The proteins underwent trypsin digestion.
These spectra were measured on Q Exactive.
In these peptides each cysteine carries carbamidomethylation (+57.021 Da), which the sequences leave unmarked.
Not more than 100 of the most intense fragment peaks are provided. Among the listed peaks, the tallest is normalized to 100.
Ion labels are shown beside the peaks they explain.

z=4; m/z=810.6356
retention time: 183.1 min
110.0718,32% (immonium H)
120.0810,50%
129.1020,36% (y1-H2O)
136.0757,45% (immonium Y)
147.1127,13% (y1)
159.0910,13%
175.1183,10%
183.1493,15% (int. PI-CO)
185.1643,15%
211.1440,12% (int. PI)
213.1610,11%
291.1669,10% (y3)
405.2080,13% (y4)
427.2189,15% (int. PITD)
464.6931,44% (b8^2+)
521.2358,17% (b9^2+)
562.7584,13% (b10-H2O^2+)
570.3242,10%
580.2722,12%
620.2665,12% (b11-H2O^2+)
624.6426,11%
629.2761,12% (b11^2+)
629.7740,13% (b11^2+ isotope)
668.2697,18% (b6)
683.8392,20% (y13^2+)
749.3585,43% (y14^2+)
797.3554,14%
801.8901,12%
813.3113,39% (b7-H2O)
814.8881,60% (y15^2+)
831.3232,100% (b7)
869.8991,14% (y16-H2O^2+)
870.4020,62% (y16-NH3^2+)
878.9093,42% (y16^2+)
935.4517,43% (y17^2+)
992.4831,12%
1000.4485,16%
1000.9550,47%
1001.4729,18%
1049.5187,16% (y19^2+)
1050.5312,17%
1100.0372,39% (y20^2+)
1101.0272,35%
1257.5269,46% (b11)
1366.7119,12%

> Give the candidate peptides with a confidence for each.
ENAHTDYPITDLLQMMGHASRPLQDNSGK
How sure: 0.99

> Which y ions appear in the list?
y1, y3, y4, y13, y14, y15, y16, y17, y19 and y20.

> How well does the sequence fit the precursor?
From the calculated m/z, 810.6357, an error of -0.1 ppm follows.

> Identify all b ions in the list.
b6, b7, b8, b9 and b11.

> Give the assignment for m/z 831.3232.
Assignment for m/z 831.3232: b7, i.e. the first 7 residues (ENAHTDY), charge 1+.